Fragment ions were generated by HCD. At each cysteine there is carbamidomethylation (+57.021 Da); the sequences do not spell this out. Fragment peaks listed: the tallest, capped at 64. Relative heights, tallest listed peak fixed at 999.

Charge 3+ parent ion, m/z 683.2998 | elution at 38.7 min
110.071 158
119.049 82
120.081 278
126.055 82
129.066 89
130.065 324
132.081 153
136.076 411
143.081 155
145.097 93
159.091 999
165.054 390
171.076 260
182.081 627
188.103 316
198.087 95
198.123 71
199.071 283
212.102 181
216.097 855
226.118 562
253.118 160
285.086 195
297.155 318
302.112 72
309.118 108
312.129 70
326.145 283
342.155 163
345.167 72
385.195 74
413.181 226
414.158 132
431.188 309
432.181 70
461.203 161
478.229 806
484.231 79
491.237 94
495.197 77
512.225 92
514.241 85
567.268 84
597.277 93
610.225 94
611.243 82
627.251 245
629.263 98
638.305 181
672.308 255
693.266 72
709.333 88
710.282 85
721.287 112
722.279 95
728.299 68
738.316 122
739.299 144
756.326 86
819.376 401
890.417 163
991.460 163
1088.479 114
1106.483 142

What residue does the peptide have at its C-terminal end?
Y (tyrosine).

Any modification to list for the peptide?
None.

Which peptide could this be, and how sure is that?
NTNTPNNWDTAFGHPQAY
Conf.: 99%

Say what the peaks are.
110.071 -> H immonium; 120.081 -> F immonium; 136.076 -> Y immonium; 159.091 -> W immonium; 182.081 -> y1; 188.103 -> a2; 198.087 -> b2-H2O; 198.123 -> int PQ-CO; 199.071 -> b2-NH3; 212.102 -> int PN; 216.097 -> b2; 226.118 -> int PQ; 253.118 -> y2; 297.155 -> int PQA; 302.112 -> int WD; 312.129 -> b3-H2O; 326.145 -> int PNN; 342.155 -> int FGH; 413.181 -> b4-H2O; 414.158 -> b4-NH3; 431.188 -> b4; 461.203 -> y4-NH3; 478.229 -> y4; 512.225 -> int PNNW; 627.251 -> int PNNWD; 672.308 -> y6; 728.299 -> int PNNWDT; 738.316 -> b7-H2O; 739.299 -> b7-NH3; 756.326 -> b7; 819.376 -> y7; 890.417 -> y8; 991.460 -> y9; 1088.479 -> y10-H2O; 1106.483 -> y10

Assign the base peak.
The m/z 159.091 peak is W immonium, meaning the immonium ion of tryptophan.

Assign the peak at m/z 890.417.
The signal at m/z 890.417 is annotated y8: the last 8 residues (AFGHPQAY), charge 1+.

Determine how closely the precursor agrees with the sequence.
A theoretical m/z of 683.3013 puts the error at -2.2 ppm.

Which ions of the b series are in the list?
b2, b4 and b7.